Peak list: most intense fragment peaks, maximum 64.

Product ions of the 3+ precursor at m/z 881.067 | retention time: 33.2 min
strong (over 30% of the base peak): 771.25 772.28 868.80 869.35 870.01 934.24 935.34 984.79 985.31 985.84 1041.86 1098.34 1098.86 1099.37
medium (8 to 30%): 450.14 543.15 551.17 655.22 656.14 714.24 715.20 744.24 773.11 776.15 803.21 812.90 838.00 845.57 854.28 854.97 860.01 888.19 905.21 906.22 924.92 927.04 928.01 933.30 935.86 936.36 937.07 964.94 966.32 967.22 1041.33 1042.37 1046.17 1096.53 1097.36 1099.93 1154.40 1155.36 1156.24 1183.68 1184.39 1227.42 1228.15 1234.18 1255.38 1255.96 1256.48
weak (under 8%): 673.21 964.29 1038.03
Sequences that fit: {"MGSGLNLCEPNNKEGYYGYTGAFR": 0.99}
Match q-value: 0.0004
Protein: Serotransferrin (TF, P02787)
Precursor neutral mass: 2640.179 Da
Fragment assignments: y4 = 450.14, b6-NH3 = 543.15, y5 = 551.17, b7-H2O = 655.22, b7 = 673.21, y6 = 714.24, y6 isotope = 715.20, b14++ = 744.24, y7 = 771.25, y7 isotope = 772.28, b8 = 776.15, b16++ = 854.28, y15++ = 869.35, b9 = 905.21, b9 isotope = 906.22, y16++ = 933.30, y8 = 934.24, y8 isotope = 935.34, b17++ = 935.86, b18++ = 964.29, y17++ = 984.79, y18++ = 1041.86, b19++ = 1046.17, b20++ = 1096.53, y9 = 1097.36, y19++ = 1098.86, y10 = 1154.40, y21++ = 1183.68, y22++ = 1227.42, b23++ = 1234.18, y23++ = 1255.96

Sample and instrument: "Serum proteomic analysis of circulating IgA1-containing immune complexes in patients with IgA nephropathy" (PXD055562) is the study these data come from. The analysed material came from Homo sapiens. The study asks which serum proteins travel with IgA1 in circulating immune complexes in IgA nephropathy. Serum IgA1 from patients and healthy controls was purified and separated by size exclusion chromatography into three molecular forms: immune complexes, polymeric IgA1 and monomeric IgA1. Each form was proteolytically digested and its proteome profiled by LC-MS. enzyme=trypsin. MS instrument: LTQ Orbitrap Velos. MS2 resolution: low (0.5 m/z tolerance).